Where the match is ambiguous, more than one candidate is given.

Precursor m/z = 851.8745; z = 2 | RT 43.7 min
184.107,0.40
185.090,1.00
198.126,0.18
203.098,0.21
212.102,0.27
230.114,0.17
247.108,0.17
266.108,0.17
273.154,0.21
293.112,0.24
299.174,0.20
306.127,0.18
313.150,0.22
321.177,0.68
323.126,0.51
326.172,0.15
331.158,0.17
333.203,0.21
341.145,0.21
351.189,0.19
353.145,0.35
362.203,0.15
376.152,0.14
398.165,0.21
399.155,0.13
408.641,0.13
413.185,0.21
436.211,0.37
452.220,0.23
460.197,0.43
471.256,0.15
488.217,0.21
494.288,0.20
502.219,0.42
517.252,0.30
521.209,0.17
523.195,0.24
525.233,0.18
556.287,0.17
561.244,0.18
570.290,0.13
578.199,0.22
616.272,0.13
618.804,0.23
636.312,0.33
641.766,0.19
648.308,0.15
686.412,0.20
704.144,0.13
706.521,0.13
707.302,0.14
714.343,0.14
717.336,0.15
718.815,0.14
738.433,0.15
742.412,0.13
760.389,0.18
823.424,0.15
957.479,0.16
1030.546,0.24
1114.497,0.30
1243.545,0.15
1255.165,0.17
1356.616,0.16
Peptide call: ETQTEYEWTVDSSK
Confidence: fairly high
PTMs: none | Formula: C73H107N17O30 | Monoisotopic mass: 1701.7370 Da | Precursor mass error: -1.5 ppm | Matched intensity: 20% | Backbone bonds with an ion: 5 of 13 | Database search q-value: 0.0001 | Protein match: Desmoplakin (Dsp, F1LMV6) | Location: 1959-1972 | Observed mass: 1701.734 Da | Order taken from the database: E1-T4, Y6-W8, T9-V10, S12-K14
Annotated peaks:
y3 321.177
a3 331.158
b3-H2O 341.145
y4 436.211
b4 460.197
y5-H2O 517.252
y6 636.312
y9 1114.497
y10 1243.545

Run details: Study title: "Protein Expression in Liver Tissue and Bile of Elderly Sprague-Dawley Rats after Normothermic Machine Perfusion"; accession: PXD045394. Organism of origin: Rattus norvegicus. Recorded for this sample: strain: Sprague-Dawley; material: liver tissue. Proteolytic enzyme: trypsin. Spectra were acquired on impact II.